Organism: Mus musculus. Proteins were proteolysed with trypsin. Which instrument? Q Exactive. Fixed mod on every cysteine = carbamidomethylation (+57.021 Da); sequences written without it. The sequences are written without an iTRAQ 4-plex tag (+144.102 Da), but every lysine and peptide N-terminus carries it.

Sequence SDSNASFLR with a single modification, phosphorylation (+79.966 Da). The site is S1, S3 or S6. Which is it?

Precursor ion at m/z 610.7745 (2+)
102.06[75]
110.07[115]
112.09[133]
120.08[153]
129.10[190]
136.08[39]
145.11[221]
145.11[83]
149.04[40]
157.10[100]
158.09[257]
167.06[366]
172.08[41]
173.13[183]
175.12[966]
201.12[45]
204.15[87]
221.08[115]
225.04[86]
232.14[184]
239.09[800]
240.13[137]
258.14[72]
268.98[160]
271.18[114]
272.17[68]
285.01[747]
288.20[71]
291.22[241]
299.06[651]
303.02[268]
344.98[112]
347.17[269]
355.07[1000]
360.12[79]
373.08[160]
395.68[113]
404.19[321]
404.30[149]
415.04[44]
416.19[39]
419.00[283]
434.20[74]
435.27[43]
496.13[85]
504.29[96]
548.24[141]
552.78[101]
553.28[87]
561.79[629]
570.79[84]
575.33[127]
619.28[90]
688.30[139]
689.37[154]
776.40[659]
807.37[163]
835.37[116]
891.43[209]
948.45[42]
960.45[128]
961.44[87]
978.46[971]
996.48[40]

The position is S6, as in SDSNAS[Phospho]FLR. Agreement with b3 at 434.20, b4 at 548.24 and b5 at 619.28 is found for S6 but not for S3. b1 at 232.14, b2 at 347.17 and b4 at 548.24 can be explained by S6 but not by S1.

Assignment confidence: 99%
Fragment assignments:
  175.12 y1
  288.20 y2
  435.27 y3
  232.14 b1
  347.17 b2
  434.20 b3
  548.24 b4
  619.28 b5
  158.09 y1-NH3
  271.18 y2-NH3
  504.29 y4-H3PO4
  575.33 y5-H3PO4
  689.37 y6-H3PO4
  776.40 y7-H3PO4
  891.43 y8-H3PO4
  416.19 b3-H2O
  688.30 b6-H3PO4
  835.37 b7-H3PO4
  948.45 b8-H3PO4
  204.15 a1
  561.79 p-H3PO4^2
  112.09 immonium R-NH3
  120.08 immonium F
  145.11 cleaved tag